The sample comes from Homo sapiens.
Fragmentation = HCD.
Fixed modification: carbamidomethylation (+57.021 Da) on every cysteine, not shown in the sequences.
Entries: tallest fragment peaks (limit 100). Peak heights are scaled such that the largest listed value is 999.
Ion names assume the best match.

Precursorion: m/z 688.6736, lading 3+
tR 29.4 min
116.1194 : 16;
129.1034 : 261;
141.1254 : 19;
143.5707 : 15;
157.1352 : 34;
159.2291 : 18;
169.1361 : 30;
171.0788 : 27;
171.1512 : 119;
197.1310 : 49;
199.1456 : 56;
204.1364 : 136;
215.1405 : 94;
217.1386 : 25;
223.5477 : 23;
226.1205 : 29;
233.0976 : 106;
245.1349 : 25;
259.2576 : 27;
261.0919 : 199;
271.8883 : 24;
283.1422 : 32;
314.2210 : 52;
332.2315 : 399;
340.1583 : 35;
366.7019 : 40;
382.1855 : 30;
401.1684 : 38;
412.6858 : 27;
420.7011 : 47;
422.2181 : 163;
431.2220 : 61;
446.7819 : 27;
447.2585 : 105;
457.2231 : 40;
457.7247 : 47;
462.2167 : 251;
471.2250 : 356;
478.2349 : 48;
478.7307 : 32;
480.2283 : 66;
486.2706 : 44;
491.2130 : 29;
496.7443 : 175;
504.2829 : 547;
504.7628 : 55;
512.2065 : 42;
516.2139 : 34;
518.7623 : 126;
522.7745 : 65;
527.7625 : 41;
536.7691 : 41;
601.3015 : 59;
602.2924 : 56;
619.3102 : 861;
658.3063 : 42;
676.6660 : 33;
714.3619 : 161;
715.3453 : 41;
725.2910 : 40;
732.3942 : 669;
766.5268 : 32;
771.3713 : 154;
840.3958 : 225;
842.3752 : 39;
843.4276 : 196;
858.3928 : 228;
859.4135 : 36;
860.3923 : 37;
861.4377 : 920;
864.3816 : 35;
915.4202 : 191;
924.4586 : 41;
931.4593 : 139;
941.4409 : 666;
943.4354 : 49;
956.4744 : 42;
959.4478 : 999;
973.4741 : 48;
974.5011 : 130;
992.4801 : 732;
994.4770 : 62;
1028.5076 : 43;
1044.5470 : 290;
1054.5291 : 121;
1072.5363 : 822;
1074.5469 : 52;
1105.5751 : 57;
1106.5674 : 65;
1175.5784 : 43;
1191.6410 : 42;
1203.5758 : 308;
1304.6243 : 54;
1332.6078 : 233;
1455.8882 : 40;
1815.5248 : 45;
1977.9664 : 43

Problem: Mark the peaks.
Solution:
m/z 129.1034: y1-H2O
m/z 171.1512: a2
m/z 197.1310: int(TL-H2O)
m/z 199.1456: b2
m/z 204.1364: y2
m/z 215.1405: int(TL)
m/z 217.1386: int(LM-CO)
m/z 233.0976: int(ME-CO)
m/z 245.1349: int(LM)
m/z 261.0919: int(ME)
m/z 314.2210: y3-H2O
m/z 332.2315: y3
m/z 366.7019: y7^2
m/z 401.1684: int(IDGD)
m/z 420.7011: b8-H2O^2
m/z 422.2181: y8-H2O^2
m/z 431.2220: y8^2
m/z 447.2585: y4
m/z 471.2250: b9-H2O^2
m/z 480.2283: b9^2
m/z 486.2706: y5-H2O
m/z 496.7443: y9^2
m/z 504.2829: y5
m/z 527.7625: b10-H2O^2
m/z 536.7691: b10^2
m/z 601.3015: y6-H2O
m/z 602.2924: b11^2
m/z 619.3102: y6
m/z 658.3063: b12-NH3^2
m/z 732.3942: y7
m/z 771.3713: b7
m/z 840.3958: b8-H2O
m/z 843.4276: y8-H2O
m/z 858.3928: b8
m/z 861.4377: y8
m/z 931.4593: a9
m/z 941.4409: b9-H2O
m/z 959.4478: b9
m/z 992.4801: y9
m/z 1044.5470: a10
m/z 1054.5291: b10-H2O
m/z 1072.5363: b10
m/z 1105.5751: y10
m/z 1175.5784: a11
m/z 1203.5758: b11
m/z 1304.6243: a12
m/z 1332.6078: b12

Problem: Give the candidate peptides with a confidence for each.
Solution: VVERDDGSTLMEIDGDKGK, 99%

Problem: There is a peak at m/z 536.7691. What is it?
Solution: The peak at m/z 536.7691 comes from b10^2, that is, the first 10 residues (VVERDDGSTL), charge 2+.

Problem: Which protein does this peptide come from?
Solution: Actin-like protein 6A (ACTL6A, O96019), residues 44 to 62.

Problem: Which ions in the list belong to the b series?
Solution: b2, b7, b8, b9, b10, b11 and b12.

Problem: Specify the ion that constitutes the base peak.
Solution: The peak at m/z 959.4478 comes from b9, that is, the first 9 residues (VVERDDGST), charge 1+.